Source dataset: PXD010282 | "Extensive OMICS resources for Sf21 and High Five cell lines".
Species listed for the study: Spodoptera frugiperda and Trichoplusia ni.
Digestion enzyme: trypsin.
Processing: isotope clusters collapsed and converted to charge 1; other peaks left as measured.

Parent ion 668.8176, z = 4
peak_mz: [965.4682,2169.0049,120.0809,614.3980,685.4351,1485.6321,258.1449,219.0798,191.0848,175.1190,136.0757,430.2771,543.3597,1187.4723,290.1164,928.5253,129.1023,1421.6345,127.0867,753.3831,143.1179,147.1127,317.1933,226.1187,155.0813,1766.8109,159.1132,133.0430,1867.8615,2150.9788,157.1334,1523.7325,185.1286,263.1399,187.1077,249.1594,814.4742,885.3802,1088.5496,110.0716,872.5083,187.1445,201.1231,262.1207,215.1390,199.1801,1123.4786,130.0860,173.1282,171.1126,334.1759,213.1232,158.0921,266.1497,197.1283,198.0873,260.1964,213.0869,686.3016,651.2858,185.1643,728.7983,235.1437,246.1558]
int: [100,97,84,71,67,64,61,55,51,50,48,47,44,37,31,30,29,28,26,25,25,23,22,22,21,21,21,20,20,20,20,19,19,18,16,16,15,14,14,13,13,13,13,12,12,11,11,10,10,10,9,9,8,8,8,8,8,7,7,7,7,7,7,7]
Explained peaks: [(175.12, "y1 +R"), (246.16, "y2 +A"), (317.19, "y3 +A"), (430.28, "y4 +I"), (543.36, "y5 +L"), (614.40, "y6 +A"), (685.44, "y7 +A"), (814.47, "y8 +E"), (928.53, "y9 +N"), (1088.55, "y10 +C[Carbamidomethyl]"), (1766.81, "y17"), (1867.86, "y18 +T"), (2169.00, "y21 +PGF"), (219.08, "b2 +M[Oxidation]A"), (290.12, "b3 +A"), (1187.47, "b12"), (1485.63, "b15 +IAN"), (158.09, "y1-NH3"), (2150.98, "y21-H2O"), (155.08, "b2-CH4SO"), (226.12, "b3-CH4SO"), (1123.48, "b12-CH4SO"), (1421.63, "b15-CH4SO"), (191.08, "a2"), (262.12, "a3"), (157.13, "AL-CO internal"), (185.13, "AL internal"), (187.14, "LT-CO internal"), (197.13, "LT-H2O internal"), (215.14, "LT internal"), (120.08, "imm(F)"), (133.04, "imm(C(cam))")]
Ranked matches:
  M[Oxidation]AALTPGFTGADIANVC[Carbamidomethyl]NEAALIAAR, carrying a calcium ion in place of two protons (+37.947 Da) at an undetermined site	fairly confident, 90%
Precursor neutral mass: 2671.241 Da